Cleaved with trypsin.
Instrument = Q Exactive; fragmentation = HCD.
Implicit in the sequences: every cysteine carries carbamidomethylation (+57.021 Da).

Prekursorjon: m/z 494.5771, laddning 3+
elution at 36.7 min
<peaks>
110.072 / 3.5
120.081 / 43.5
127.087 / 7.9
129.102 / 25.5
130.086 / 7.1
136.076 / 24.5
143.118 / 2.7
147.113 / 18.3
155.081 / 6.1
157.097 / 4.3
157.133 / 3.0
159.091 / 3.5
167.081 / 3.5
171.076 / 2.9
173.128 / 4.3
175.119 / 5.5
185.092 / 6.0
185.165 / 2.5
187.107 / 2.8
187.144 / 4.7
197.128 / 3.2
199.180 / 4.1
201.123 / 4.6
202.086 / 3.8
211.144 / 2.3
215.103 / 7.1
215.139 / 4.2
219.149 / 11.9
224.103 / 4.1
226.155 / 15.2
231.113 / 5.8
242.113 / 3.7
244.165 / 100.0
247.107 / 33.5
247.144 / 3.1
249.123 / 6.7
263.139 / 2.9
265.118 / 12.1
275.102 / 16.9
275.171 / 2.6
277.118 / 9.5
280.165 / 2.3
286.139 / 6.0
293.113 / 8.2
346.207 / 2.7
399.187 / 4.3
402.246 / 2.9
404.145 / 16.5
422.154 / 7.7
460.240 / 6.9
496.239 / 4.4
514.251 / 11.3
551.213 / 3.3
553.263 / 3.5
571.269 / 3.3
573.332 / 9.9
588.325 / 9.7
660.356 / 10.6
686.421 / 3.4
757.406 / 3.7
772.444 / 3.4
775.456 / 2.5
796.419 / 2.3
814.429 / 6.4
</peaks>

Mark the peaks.
244.17 y2, 120.08 immonium F, 129.10 y1-H2O, 136.08 immonium Y, 147.11 y1, 275.10 b2-H2O, 404.15 b3-H2O, 226.16 y2-H2O, 265.12 a2, 219.15 internal FV-CO, 514.25 internal PSLTD, 660.36 y6, 277.12 internal EF, 293.11 b2, 127.09 internal GP-CO, 422.15 b3, 130.09 y1-NH3, 460.24 y4, 249.12 internal EF-CO, 814.43 y8, 155.08 internal GP, 185.09 internal PS, 187.14 internal LT-CO, 201.12 internal SL, 173.13 internal SL-CO, 157.10 internal VG, 215.14 internal LT, 224.10 internal GPS-H2O, 242.11 internal GPS, 757.41 y7, 167.08 internal PS-H2O, 551.21 b4-H2O, 197.13 internal LT-H2O, 247.14 internal FV, 796.42 y8-H2O

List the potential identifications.
  EYEFVGPSLTDPK (99%)
Likely co-fragmented peptide: VDAIWGGLR/2 at m/z 493.78, with 175.12 y1, 215.10 b2, 286.14 b3, 402.25 y4, 588.33 y5, 772.44 y7